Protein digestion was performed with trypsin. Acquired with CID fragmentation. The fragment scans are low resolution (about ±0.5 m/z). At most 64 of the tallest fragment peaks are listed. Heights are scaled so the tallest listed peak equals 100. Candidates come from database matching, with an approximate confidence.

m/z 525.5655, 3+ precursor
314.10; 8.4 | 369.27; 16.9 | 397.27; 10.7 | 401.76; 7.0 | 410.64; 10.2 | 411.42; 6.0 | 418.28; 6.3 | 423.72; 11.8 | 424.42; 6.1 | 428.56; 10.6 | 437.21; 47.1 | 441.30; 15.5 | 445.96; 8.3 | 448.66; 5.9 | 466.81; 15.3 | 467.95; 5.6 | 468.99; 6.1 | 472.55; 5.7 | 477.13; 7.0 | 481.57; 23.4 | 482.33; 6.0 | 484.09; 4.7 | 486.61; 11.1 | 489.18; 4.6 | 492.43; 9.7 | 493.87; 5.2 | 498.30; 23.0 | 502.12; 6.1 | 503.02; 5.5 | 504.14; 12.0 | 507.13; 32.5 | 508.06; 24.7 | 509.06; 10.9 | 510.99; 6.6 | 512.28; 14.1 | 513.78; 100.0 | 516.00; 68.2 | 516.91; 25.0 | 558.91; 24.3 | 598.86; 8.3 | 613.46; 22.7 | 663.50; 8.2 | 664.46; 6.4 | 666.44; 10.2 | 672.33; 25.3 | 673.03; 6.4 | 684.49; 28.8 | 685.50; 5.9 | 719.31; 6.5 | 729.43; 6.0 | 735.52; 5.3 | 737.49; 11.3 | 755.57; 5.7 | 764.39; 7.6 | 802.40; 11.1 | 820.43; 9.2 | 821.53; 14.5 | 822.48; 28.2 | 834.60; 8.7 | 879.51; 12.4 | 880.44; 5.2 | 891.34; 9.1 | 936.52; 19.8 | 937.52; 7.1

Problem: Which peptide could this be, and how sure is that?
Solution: VNM(ox)GDDATAATAFM(ox)K
Estimated probability: 99%

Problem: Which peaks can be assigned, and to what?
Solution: 410.64 (b8^2+) | 418.28 (b4) | 437.21 (b9-H2O^2+) | 441.30 (y3) | 512.28 (y4) | 558.91 (b12-H2O^2+) | 613.46 (y5) | 666.44 (y6-H2O) | 684.49 (y6) | 685.50 (y6 iso1) | 719.31 (b7) | 755.57 (y7) | 802.40 (b8-H2O) | 820.43 (b8) | 891.34 (b9)

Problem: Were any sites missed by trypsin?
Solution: Count: 0.

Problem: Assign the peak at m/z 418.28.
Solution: Ion b4 is the peak at m/z 418.28: the first 4 residues (VNMG), charge 1+.

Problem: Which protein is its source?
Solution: Listeria/Bacterioides repeat-containing protein (SAMN02745229_03511, A0A1M6DFM6, Butyrivibrio fibrisolvens), residues 1489 to 1503.